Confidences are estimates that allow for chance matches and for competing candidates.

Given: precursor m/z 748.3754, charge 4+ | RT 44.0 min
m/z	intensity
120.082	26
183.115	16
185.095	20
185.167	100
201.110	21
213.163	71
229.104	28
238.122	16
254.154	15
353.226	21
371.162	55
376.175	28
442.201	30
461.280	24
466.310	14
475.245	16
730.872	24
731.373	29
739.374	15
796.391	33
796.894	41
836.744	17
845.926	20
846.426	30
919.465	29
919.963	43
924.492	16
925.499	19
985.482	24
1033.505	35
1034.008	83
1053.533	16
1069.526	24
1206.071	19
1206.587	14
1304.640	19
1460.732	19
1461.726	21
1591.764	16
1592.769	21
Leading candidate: VIISAPSADAPMFVMGVNHEK[+57.0215]YDNSLK
Reliability: 0.40
Other possibilities: something unlisted [0.60]
Ion assignments: y4 (461.28), y6 (739.37), y7 (924.49), y8 (1053.53), y10 (1304.64), y12 (1460.73), y12²⁺ (730.87), y13 (1591.76), y13²⁺ (796.39), y14²⁺ (845.93), y15²⁺ (919.47), y17²⁺ (1033.51), b2 (213.16), b10 (925.50), b20²⁺ (1034.01), b5-H2O (466.31), a2 (185.17), int PS (185.10), int PM-CO (201.11), int PM (229.10), int PSAD (371.16), int PMF (376.18), int PSADA (442.20), int PMFV (475.25), imm(F) (120.08), y12²⁺ 13C (731.37), y13²⁺ 13C (796.89), y14²⁺ 13C (846.43), y15²⁺ 13C (919.96), y12 13C (1461.73), y13 13C (1592.77)

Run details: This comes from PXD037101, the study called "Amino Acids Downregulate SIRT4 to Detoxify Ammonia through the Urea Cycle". Sample: Mus musculus. The sample: material: liver; extract: carbamyl-lysine peptide immunoenrichment. Enzyme used for proteolysis: trypsin. Fragmentation: HCD; instrument: Orbitrap Fusion Lumos.